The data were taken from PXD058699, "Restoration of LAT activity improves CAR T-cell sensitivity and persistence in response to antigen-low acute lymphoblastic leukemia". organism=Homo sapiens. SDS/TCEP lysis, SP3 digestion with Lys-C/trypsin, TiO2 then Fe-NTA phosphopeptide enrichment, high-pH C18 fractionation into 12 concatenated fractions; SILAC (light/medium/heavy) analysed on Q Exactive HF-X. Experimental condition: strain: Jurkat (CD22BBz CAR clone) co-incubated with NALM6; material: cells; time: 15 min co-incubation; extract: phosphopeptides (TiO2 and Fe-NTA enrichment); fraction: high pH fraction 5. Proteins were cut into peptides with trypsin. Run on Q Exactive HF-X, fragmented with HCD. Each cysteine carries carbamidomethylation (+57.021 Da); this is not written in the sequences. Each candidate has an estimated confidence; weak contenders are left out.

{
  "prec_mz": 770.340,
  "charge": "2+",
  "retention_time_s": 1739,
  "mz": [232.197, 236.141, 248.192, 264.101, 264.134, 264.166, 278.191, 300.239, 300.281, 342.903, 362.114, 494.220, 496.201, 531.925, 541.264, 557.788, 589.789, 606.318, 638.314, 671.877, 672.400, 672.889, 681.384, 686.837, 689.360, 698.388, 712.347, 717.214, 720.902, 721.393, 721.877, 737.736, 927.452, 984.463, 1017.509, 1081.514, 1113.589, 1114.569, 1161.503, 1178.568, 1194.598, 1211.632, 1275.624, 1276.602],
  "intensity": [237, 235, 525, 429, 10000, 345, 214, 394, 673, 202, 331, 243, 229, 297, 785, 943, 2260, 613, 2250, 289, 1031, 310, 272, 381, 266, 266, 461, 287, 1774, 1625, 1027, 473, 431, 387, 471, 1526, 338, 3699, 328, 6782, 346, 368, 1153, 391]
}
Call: S[+79.9663]PPPPGGGNLGM[+15.9949]NSR[+6.0201]
Est. probability: 0.90
Explained intensity: 69% | Cleavages seen: 6 of 14 | Taxon: Homo sapiens | Measured neutral mass: 1538.665 Da
Identified fragments:
mz,ion
264.13,b3-H3PO4
362.11,b3
541.26,y11 2+
557.79,y12-CH4SO 2+
589.79,y12 2+
606.32,y13-CH4SO 2+
638.31,y13 2+
686.84,y14 2+
927.45,y9
984.46,y10
1081.51,y11
1114.57,y12-CH4SO
1178.57,y12
1275.62,y13